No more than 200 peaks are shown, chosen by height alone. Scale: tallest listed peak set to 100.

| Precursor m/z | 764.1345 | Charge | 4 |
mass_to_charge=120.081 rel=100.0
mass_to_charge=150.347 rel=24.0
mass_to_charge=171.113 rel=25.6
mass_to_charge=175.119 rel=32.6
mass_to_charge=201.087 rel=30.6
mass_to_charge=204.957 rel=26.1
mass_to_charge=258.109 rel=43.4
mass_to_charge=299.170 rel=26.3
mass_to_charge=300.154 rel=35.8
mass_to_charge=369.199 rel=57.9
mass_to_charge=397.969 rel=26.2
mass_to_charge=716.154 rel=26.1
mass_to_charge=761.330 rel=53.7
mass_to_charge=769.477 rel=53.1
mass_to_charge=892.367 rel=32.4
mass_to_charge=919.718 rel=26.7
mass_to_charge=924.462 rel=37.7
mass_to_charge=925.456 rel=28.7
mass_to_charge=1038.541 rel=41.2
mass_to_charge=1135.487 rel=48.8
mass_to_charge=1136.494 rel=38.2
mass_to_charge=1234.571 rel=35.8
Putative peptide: INHSPDLFLIAEVAGEIVGSVMGGYDGHR [0.90]
Modifications: none
Calculated monoisotopic mass: 3052.5077 Da
Explained intensity: 67%
Protein: GNAT-family acetyltransferase (PMI1838, B4EZS6)
Observed mass: 3052.509 Da
Residues the ladder does not order: I1-F8, L9-I17, G19-V21, G23-D26, G27-H28
Explained peaks:
| m/z | ion |
|---|---|
| 175.12 | y(1) |
| 369.20 | y(3) |
| 761.33 | y(7) |
| 892.37 | y(8) |
| 1135.49 | y(11) |
| 1234.57 | y(12) |
| 924.46 | b(8) |
| 171.11 | internal-VA |
| 201.09 | internal-AE |
| 258.11 | internal-AGE |
| 300.15 | internal-AEV |
| 120.08 | Imm-F |
| 1136.49 | y(11) isotope |

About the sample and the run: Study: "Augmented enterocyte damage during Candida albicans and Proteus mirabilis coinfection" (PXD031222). Organisms in this study: Candida albicans and Proteus mirabilis HI4320. Experimental condition: strain: HI4320; medium: KBM cell culture medium; treatment: none (unconditioned medium); time: 5 h. Protease used: trypsin. Source instrument: Q Exactive HF.